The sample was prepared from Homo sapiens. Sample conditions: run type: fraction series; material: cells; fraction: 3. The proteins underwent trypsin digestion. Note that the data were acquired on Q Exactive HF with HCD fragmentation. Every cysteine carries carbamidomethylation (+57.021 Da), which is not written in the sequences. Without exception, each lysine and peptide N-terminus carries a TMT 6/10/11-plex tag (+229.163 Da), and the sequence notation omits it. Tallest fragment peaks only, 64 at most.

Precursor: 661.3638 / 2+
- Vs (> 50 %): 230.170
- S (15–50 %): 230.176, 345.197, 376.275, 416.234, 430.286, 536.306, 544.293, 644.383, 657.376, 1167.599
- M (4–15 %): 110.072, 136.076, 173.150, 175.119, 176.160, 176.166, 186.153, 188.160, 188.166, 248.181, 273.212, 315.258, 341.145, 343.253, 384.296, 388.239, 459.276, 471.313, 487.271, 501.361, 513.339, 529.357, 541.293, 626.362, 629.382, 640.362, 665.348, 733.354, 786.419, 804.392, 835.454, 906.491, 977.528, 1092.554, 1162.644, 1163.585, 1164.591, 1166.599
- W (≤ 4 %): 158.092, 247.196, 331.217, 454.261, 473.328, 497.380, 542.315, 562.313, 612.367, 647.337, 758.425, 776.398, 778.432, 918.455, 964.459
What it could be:
  DAAGLECK, 99%
PTMs: only the fixed ones; Formula: C50[13C]8H98N12[15N]2O18S; Bond coverage: 7 of 7; Protein match: Serrate RNA effector molecule homolog (SRRT, Q9BXP5); Position in protein: 406-413; Precursor neutral mass: 1320.713 Da
Assignments: y1 +K 376.28, y2 +C 536.31, y3 +E 665.35, y4 +L 778.43, y5 +G 835.45, y6 +A 906.49, y7 +A 977.53, b1 +D 345.20, b2 +A 416.23, b3 +A 487.27, b4 +G 544.29, b5 +L 657.38, b6 +E 786.42, y3-H2O 647.34, a2 388.24, a3 459.28, a5 629.38, a6 758.43, cleaved tag 230.17